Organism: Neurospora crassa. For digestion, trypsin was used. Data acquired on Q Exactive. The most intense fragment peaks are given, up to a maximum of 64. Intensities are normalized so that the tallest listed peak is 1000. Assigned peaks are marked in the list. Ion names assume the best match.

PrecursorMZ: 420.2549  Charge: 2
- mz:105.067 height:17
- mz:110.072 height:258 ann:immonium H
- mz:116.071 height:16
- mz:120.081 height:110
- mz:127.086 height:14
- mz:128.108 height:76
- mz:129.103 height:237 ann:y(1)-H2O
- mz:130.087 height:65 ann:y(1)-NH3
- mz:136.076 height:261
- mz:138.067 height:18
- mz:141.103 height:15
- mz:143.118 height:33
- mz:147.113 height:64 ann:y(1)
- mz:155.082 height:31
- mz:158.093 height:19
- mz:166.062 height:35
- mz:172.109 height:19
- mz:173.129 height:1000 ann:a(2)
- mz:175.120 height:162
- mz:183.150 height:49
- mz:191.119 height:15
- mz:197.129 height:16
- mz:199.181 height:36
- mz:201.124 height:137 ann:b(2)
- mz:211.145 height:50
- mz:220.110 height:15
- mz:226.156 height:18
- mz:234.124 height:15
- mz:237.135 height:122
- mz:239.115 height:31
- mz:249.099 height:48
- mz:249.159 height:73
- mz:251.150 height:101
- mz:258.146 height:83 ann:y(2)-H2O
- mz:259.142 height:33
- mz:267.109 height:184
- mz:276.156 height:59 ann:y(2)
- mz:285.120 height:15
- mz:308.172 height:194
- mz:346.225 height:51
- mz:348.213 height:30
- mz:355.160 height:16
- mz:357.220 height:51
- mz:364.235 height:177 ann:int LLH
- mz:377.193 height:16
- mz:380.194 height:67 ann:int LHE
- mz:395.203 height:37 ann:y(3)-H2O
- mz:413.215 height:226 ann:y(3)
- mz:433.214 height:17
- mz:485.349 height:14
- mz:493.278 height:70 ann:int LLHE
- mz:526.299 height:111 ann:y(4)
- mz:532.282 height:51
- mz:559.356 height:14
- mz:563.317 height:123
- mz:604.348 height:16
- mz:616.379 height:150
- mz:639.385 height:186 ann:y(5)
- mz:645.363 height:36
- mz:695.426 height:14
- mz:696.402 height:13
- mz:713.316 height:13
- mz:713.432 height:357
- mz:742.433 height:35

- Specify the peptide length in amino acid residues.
  Peptide length = 7 residues.

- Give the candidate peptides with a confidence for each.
  SILLHEK (very high, 99%)

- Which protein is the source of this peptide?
  Phosphoribosylformylglycinamidine synthase (NCU08685, Q7S8V0), residues 1163 to 1169.

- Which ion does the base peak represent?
  The ion a(2) accounts for m/z 173.129: the first 2 residues (SI), charge 1+, minus CO.

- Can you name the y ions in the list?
  y1, y2, y3, y4 and y5.